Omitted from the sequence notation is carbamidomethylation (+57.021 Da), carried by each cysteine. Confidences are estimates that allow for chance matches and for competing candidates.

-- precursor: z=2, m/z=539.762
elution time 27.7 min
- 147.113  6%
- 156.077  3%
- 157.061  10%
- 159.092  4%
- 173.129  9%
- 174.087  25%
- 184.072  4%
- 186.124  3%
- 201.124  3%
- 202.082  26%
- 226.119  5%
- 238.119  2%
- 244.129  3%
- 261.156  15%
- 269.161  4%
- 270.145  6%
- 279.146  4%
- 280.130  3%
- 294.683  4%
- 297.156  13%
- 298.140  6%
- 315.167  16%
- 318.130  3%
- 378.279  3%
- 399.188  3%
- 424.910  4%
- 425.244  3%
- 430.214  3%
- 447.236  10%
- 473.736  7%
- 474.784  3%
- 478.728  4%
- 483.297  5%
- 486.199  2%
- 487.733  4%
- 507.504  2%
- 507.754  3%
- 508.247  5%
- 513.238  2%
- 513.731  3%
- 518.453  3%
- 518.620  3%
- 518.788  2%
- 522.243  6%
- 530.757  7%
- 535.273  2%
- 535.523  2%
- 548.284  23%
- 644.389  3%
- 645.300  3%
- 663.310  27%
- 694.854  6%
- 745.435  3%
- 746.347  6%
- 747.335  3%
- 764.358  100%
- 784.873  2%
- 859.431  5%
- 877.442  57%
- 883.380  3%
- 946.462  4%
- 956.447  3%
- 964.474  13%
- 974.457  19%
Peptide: NSLTDTWNK
Conf.: 99%
Calculated monoisotopic mass: 1077.5091 Da | Bonds covered: 8 of 8 | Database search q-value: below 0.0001 | Species: Homo sapiens | Order not shown by the fragments: none
Marked peaks: y1 at 147.113 | W immonium at 159.092 | SL-CO internal at 173.129 | a2 at 174.087 | b2-H2O at 184.072 | SL internal at 201.124 | b2 at 202.082 | y2-NH3 at 244.129 | y2 at 261.156 | b3-H2O at 297.156 | b3-NH3 at 298.140 | b3 at 315.167 | TDT internal at 318.130 | b4-NH3 at 399.188 | y3-NH3 at 430.214 | y3 at 447.236 | y8-H2O 2+ at 473.736 | precursor-H2O 2+ at 530.757 | y4 at 548.284 | y5-H2O at 645.300 | y5 at 663.310 | y6-H2O at 746.347 | y6-NH3 at 747.335 | y6 at 764.358 | y7-H2O at 859.431 | y7 at 877.442 | y8-H2O at 946.462 | y8 at 964.474

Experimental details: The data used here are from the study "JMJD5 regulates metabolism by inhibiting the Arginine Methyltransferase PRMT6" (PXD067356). Species listed for the study: Homo sapiens and Mus musculus. Sample conditions: genotype: JMJD5 wild type. The protease here was trypsin. How were the spectra acquired? On Orbitrap Fusion Lumos, using HCD.